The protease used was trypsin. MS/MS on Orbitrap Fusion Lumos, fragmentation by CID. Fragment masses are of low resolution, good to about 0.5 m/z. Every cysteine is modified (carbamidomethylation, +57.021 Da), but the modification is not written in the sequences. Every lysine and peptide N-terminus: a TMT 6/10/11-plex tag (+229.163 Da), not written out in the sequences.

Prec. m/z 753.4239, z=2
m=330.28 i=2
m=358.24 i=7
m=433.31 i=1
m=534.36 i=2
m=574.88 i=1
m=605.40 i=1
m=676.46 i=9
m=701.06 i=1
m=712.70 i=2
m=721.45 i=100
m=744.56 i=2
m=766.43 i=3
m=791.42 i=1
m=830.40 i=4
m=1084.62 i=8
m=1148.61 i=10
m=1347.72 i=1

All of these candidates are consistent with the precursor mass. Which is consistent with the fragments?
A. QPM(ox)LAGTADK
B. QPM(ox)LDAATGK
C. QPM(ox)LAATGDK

Candidate B.

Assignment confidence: near certain
Peak assignments: 330.28 a(1) | 433.31 y(2) | 534.36 y(3) | 605.40 y(4) | 676.46 y(5) | 744.56 precursor-H2O^2 | 791.42 y(6) | 830.40 b(5) | 1148.61 y(9)